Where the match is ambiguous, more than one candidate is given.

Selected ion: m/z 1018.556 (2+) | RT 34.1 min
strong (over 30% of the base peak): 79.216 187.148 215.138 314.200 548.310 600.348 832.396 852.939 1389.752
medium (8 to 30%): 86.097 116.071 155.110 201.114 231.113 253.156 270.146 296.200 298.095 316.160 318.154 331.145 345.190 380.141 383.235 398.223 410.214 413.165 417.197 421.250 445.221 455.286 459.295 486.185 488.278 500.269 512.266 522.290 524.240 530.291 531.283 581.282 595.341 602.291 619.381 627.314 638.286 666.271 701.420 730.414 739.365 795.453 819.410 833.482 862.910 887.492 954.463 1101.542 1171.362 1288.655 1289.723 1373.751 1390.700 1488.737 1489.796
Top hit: TLVSFVTPVLYDTPIWGK, 0.90
Matched intensity: 42%; Backbone bonds with an ion: 7 of 17; Protein match: Neutral ceramidase (LOC409628, A0A7M7GRB8); Location: 565-582; Order taken from the database: T1-L2, S4-F5, P8-D12, P14-K18
Identified fragments: L/I immonium (86.097), a2 (187.148), b2 (215.138), b3-18 (296.200), b3 (314.200), internal-YDT (380.141), b4-18 (383.235), b5-18 (530.291), b5 (548.310), y5 (600.348), y6 (701.420), b7-18 (730.414), y15-18^2 (852.939), y11 (1288.655), y12 (1389.752)

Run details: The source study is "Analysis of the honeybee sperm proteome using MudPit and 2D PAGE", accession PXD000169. Species sampled: Apis mellifera. Sample details: material: sperm; time: adult male, 2-3 weeks after emergence; method: MudPIT, strong cation exchange then C18, Agilent QTOF. The digesting enzyme was trypsin.